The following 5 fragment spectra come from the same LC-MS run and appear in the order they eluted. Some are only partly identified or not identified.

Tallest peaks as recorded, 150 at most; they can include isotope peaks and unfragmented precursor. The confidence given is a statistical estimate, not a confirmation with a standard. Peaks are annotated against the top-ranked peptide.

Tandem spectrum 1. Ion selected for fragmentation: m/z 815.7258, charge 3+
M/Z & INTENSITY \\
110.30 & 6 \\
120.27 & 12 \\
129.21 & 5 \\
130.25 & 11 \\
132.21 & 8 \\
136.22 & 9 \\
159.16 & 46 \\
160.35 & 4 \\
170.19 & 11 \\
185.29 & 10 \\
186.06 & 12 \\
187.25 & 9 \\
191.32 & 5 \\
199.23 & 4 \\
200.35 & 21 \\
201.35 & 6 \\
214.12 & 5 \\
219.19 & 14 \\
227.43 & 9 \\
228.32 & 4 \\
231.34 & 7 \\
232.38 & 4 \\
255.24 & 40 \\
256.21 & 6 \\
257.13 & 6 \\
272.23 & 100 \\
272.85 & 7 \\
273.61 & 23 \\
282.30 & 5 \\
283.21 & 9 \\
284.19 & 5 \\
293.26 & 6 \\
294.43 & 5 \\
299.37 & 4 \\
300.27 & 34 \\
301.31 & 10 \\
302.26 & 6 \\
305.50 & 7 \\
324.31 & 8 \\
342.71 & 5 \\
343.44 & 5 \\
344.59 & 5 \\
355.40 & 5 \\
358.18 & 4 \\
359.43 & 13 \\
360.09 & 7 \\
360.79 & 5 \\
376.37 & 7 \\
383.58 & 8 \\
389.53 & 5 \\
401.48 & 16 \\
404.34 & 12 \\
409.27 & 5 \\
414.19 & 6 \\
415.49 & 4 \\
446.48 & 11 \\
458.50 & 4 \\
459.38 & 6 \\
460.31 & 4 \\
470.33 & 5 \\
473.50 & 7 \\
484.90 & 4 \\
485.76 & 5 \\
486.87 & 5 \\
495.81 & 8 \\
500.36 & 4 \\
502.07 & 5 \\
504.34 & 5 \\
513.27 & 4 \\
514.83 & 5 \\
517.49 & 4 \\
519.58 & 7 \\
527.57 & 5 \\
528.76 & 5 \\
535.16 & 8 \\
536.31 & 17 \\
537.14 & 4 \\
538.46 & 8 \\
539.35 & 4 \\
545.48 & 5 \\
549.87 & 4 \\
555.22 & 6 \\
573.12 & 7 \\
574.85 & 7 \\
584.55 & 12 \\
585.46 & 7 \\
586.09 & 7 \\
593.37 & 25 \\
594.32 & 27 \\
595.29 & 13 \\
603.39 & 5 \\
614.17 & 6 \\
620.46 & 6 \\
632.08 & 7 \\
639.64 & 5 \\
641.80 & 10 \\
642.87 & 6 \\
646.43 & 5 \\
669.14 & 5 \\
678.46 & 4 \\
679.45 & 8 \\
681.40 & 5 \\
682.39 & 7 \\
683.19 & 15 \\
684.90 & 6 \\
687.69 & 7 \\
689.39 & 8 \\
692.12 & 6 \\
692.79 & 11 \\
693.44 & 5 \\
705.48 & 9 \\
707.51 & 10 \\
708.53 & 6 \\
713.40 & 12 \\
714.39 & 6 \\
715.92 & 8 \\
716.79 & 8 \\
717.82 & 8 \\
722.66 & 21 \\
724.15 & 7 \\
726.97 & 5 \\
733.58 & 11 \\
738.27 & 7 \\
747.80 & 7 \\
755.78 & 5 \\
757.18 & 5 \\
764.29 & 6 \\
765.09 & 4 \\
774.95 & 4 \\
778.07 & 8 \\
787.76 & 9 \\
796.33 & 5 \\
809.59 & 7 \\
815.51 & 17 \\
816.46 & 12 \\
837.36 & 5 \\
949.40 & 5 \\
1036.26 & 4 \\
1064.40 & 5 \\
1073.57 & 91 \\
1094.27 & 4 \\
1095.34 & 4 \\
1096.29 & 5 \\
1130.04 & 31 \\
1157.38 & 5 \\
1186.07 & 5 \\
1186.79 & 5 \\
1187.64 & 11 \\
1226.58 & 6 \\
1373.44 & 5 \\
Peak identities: 359.43 = y3, 446.48 = y4, 593.37 = y5, 1187.64 = y11, 594.32 = y11^2+, 787.76 = y14^2+, 1073.57 = y19^2+, 1130.04 = y20^2+, 300.27 = b2, 401.48 = b3, 272.23 = a2, 110.30 = imm. H, 120.27 = imm. F, 159.16 = imm. W
Putative peptide: WLTEENVEAWHTAN(+0.98)AVFSPSR
Confidence in the match: moderate

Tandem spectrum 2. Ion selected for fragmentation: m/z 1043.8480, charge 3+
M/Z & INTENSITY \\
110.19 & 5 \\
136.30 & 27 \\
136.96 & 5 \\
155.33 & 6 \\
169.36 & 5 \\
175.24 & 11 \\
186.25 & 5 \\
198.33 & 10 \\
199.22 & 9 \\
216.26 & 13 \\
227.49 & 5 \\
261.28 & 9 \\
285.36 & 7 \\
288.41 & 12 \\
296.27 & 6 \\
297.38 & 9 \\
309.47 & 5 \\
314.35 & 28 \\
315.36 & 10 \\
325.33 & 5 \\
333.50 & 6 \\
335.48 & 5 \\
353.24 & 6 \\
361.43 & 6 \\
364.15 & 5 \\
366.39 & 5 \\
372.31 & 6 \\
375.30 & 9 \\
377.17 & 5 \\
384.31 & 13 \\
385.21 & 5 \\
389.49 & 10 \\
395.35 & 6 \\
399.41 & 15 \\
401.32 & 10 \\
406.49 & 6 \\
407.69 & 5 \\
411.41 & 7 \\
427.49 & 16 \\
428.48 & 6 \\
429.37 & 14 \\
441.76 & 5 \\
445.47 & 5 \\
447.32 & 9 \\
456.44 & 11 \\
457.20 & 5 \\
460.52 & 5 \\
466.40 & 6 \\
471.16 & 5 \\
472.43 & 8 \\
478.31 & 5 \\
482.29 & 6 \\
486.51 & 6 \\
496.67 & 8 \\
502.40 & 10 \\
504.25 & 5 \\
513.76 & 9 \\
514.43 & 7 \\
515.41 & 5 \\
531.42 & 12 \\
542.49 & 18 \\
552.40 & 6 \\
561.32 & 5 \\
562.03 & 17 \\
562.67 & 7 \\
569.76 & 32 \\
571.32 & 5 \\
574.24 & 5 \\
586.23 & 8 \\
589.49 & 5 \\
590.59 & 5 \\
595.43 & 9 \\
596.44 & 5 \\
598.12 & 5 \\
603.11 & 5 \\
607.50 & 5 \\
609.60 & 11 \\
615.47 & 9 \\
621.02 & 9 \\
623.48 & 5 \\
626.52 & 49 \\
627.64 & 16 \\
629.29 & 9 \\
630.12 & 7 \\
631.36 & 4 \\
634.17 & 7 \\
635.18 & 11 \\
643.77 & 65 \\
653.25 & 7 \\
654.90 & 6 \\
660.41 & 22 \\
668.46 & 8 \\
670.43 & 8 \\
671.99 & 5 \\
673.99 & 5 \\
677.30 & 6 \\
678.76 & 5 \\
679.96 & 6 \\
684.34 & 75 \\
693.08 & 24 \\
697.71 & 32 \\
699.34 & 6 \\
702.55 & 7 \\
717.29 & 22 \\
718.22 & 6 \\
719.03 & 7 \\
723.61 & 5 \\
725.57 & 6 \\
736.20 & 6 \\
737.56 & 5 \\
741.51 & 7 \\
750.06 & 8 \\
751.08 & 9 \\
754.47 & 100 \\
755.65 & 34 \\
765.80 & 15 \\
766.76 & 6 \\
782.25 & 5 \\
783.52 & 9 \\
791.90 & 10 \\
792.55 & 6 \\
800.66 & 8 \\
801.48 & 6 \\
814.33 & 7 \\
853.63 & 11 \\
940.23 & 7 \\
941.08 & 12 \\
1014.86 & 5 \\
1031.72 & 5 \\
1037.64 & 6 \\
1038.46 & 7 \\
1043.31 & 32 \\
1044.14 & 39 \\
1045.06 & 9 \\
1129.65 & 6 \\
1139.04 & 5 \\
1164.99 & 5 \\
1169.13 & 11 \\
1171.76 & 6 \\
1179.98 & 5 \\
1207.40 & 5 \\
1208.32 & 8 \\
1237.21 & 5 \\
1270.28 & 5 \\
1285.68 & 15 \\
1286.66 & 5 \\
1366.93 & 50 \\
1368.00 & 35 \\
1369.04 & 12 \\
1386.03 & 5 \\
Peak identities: 175.24 = y1, 288.41 = y2, 401.32 = y3, 472.43 = y4, 569.76 = y5, 626.52 = y6, 697.71 = y7, 754.47 = y8, 853.63 = y9, 427.49 = y9^2+, 1366.93 = y14, 684.34 = y14^2+, 765.80 = y15^2+, 384.31 = b3, 531.42 = b4, 660.41 = b5, 717.29 = b6, 814.33 = b7, 456.44 = b8^2+, 562.03 = b10^2+, 1285.68 = b11, 643.77 = b11^2+, 693.08 = b12^2+, 750.06 = b13^2+, 800.66 = b14^2+, 609.60 = y6-NH3, 110.19 = imm. H, 136.30 = imm. Y, 627.64 = y6 13C, 718.22 = b6 13C, 755.65 = y8 13C, 1286.66 = b11 13C, 1368.00 = y14 13C
Putative peptide: MDHFEGPPPNYVNTYPTDLSVGAGPAILR picked at isotope +1
Confidence in the match: strong
Matched intensity: 47% | Order not fixed by the main ion series: M1-H3, P9-N10, P16-S20

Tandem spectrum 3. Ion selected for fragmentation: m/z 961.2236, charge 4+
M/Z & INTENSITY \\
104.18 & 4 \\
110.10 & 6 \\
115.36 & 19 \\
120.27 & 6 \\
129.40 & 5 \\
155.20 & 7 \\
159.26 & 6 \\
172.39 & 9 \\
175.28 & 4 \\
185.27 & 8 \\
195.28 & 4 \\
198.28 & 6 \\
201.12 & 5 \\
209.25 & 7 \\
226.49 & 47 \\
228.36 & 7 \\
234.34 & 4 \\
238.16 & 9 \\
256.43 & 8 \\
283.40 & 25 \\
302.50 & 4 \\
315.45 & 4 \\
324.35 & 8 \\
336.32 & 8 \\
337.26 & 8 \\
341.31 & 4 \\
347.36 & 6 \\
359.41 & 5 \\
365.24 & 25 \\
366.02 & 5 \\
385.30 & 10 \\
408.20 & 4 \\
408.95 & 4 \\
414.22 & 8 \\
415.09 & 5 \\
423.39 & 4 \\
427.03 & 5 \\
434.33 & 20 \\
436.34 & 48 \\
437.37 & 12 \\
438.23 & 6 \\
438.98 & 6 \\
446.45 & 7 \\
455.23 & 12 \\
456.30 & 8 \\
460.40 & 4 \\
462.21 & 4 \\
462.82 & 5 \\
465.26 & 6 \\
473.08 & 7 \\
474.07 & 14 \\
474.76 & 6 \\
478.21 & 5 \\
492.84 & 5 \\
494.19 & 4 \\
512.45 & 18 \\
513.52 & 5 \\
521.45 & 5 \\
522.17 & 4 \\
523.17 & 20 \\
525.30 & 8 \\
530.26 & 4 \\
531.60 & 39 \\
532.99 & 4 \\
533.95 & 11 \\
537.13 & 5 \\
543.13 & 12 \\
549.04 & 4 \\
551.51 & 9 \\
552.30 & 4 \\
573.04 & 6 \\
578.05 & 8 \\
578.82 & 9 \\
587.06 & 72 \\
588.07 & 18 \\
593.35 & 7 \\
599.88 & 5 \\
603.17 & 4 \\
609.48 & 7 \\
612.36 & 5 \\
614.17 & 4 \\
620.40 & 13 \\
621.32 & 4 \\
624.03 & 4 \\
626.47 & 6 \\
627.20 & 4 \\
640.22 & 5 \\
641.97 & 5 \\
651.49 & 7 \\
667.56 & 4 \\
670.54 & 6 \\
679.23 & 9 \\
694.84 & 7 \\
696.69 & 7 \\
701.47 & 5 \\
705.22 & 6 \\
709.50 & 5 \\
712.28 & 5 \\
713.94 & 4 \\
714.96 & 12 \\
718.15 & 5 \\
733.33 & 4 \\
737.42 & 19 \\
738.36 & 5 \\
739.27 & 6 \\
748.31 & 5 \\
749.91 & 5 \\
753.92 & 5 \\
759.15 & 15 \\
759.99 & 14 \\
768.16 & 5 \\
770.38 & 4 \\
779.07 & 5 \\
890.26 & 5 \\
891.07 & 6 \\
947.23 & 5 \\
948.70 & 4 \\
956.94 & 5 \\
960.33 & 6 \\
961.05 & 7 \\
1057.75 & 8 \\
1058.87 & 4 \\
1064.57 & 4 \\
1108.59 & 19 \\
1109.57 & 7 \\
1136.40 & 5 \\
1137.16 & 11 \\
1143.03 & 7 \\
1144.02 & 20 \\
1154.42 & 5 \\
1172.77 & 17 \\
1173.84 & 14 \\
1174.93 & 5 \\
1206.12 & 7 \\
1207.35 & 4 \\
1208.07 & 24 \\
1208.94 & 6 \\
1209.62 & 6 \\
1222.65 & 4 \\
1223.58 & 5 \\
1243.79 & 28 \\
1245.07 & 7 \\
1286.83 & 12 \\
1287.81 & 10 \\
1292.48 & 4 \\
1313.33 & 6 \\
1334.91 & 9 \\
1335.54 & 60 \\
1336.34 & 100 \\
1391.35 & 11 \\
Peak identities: 434.33 = y4, 620.40 = y6, 1057.75 = y10, 1064.57 = y18^2+, 1144.02 = y20^2+, 1208.07 = y21^2+, 1243.79 = y22^2+, 1335.54 = y24^2+, 365.24 = b3, 436.34 = b4, 587.06 = b11^2+, 1137.16 = b31^3+, 612.36 = b6-H2O, 104.18 = imm. M, 110.10 = imm. H, 437.37 = b4 13C, 621.32 = y6 13C, 1058.87 = y10 13C
Putative peptide: VQHAPPEMGPQPSAEASWQ(+0.98)FFMSDKPLNLSVSLSK
Confidence in the match: weak
Runners-up: VQHAPPEMGPQPSAEASWQFFMSDKPLNLSVSLSK picked at isotope +1 - very weak; VQHAPPEMGPQPSAEASWQFFMSDKPLN(+0.98)LSVSLSK - very weak; VQHAPPEMGPQ(+0.98)PSAEASWQFFMSDKPLNLSVSLSK - very weak

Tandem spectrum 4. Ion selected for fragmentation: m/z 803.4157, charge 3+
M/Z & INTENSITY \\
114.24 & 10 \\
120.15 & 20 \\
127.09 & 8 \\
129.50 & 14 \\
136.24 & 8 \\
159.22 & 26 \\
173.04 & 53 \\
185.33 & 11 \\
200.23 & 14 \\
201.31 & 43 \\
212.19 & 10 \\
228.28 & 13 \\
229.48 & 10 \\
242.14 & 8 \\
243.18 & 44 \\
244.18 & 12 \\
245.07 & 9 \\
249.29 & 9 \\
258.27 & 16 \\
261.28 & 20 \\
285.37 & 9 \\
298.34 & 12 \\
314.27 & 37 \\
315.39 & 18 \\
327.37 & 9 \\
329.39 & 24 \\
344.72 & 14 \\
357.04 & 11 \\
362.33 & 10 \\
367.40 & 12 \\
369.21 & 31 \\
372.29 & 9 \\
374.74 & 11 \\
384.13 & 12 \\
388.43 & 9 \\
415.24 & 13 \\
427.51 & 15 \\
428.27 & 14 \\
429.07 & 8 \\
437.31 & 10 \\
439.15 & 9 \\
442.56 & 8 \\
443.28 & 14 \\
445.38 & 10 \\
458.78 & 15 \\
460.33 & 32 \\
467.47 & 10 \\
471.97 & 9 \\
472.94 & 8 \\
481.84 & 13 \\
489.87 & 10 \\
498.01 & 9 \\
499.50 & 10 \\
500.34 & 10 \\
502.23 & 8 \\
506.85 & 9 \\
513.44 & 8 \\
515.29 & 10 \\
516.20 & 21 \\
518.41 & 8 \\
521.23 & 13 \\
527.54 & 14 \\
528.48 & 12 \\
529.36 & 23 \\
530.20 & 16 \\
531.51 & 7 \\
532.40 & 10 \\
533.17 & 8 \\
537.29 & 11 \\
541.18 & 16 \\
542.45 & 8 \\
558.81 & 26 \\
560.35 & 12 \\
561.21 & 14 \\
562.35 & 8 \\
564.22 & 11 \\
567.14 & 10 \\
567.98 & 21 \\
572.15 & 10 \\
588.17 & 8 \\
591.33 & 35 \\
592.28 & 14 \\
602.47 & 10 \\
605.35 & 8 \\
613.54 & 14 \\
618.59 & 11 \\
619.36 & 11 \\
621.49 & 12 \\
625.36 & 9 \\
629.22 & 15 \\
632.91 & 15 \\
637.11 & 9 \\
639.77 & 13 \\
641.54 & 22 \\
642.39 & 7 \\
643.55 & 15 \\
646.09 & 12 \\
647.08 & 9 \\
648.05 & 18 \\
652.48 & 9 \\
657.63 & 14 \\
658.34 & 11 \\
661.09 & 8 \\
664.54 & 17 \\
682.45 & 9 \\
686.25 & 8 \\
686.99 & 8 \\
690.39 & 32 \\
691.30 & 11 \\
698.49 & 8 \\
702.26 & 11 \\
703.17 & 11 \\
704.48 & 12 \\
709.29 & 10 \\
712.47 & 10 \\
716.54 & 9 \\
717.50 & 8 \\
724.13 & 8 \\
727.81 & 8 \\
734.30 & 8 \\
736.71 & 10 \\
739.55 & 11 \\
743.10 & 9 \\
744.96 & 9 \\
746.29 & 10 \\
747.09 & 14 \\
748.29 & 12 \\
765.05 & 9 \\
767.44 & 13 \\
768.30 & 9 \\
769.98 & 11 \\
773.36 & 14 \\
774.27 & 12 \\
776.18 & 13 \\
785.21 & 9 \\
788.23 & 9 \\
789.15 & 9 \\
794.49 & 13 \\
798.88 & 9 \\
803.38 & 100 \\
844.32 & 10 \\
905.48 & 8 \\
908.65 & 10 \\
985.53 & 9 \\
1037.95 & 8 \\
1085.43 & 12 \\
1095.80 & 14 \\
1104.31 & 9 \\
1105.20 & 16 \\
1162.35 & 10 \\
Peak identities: 460.33 = y4, 591.33 = y5, 690.39 = y6, 567.98 = y9^2+, 201.31 = b2, 200.23 = y2-H2O, 443.28 = y4-NH3, 159.22 = imm. W, 592.28 = y5 13C, 691.30 = y6 13C
Putative peptide: TVQVVPHITDAIQ(+0.98)EWVMNQAK
Confidence in the match: weak
Runners-up: TVQVVPHITDAIQEWVMNQAK picked at isotope +1 - very weak

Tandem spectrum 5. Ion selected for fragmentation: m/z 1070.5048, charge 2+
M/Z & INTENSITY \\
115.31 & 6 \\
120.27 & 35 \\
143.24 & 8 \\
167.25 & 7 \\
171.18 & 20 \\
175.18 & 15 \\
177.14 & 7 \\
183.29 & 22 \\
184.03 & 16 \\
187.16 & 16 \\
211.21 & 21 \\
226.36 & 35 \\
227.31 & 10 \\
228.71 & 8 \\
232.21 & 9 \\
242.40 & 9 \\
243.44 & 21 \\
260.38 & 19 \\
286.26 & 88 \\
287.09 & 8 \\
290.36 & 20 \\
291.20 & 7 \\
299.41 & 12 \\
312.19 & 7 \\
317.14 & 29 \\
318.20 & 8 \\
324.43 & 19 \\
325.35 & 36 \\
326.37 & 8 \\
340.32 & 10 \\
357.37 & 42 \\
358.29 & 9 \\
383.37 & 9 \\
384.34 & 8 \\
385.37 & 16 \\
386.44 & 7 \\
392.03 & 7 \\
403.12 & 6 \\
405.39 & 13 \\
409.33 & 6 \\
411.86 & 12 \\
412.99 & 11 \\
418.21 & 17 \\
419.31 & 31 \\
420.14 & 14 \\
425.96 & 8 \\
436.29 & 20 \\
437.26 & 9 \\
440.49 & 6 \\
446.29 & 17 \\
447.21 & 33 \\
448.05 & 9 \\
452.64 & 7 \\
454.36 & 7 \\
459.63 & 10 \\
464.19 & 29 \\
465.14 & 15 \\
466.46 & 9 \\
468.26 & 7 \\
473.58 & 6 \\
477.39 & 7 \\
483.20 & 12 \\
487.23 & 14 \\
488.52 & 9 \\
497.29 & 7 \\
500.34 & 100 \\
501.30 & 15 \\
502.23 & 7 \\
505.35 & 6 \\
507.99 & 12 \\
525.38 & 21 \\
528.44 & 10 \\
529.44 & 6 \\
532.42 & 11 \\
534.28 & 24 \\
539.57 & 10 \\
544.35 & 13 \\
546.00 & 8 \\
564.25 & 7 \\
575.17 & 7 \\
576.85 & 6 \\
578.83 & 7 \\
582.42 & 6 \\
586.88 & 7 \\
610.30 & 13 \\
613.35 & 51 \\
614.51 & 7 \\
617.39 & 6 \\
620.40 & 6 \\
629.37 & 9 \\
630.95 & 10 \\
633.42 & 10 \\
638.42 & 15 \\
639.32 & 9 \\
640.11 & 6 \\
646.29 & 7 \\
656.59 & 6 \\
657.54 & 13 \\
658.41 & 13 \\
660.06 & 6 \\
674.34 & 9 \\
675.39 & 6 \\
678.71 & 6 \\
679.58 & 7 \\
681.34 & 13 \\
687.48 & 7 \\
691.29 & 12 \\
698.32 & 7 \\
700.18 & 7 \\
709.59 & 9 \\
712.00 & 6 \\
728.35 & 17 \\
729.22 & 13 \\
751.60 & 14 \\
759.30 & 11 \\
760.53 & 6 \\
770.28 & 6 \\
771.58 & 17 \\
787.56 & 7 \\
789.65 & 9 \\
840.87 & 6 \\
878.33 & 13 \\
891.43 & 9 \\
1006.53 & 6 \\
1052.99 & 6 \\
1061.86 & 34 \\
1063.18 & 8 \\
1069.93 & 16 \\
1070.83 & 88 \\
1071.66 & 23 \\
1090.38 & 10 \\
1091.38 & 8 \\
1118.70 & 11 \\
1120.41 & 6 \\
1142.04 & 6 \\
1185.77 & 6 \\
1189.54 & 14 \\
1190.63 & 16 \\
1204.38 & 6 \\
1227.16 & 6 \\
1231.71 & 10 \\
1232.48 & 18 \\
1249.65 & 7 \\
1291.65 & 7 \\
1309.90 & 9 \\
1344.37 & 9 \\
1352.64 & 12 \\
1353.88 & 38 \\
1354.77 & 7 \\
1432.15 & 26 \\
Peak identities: 175.18 = y1, 290.36 = y2, 405.39 = y3, 534.28 = y4, 633.42 = y5, 1090.38 = y9, 546.00 = y9^2+, 1189.54 = y10, 1352.64 = y11, 317.14 = b3, 464.19 = b4, 674.34 = b6, 787.56 = b7, 1249.65 = b11, 446.29 = b4-H2O, 447.21 = b4-NH3, 544.35 = b5-NH3, 770.28 = b7-NH3, 1231.71 = b11-H2O, 232.21 = a2, 436.29 = a4, 646.29 = a6, 1061.86 = prec-NH3^2+, 120.27 = imm. F, 448.05 = b4-NH3 13C, 1091.38 = y9 13C
Putative peptide: QMGFPLIYVEAEQVEDDR picked at isotope +1
Confidence in the match: moderate
Runners-up: QMGFPLIYVEAEQ(+0.98)VEDDR - very weak

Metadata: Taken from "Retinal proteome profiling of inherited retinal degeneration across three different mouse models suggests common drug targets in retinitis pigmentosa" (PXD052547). Sample species: Mus musculus. Protein digestion was performed with trypsin. MS2 spectra: HCD, acquired on Orbitrap Fusion Lumos. Low-resolution MS/MS; allow 0.5 m/z on fragment masses.